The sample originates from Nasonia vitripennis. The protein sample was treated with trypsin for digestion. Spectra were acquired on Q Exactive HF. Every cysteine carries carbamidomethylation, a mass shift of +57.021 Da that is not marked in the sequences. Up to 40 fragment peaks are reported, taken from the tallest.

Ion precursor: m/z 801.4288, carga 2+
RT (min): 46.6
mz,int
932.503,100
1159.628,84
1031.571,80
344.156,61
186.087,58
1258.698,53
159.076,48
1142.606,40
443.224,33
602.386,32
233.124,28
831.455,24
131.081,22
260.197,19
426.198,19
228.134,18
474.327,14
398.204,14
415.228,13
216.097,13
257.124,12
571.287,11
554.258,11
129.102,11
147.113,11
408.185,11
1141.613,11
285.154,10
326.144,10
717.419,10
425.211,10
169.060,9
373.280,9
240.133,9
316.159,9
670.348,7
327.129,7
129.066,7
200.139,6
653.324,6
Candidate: SAGQVQVTNDGATILK (prob. 99%)
PTMs: none; Molecular formula: C67H116N20O25; Precursor mass error: +0.6 ppm; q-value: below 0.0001; Species: Nasonia vitripennis
Matched peaks: y9 = 932.503 | y11 = 1159.628 | y10 = 1031.571 | b4 = 344.156 | int GQ = 186.087 | y12 = 1258.698 | b2 = 159.076 | y11-NH3 = 1142.606 | b5 = 443.224 | y6 = 602.386 | y8 = 831.455 | a2 = 131.081 | y2 = 260.197 | b5-NH3 = 426.198 | int QV = 228.134 | y4 = 474.327 | a5 = 415.228 | b3 = 216.097 | int AGQ = 257.124 | b6 = 571.287 | b6-NH3 = 554.258 | y1-H2O = 129.102 | y1 = 147.113 | y11-H2O = 1141.613 | int GQV = 285.154 | b4-H2O = 326.144 | y7 = 717.419 | b5-H2O = 425.211 | y3 = 373.280 | a4 = 316.159 | b7 = 670.348 | b4-NH3 = 327.129 | int AG = 129.066 | int QV-CO = 200.139 | b7-NH3 = 653.324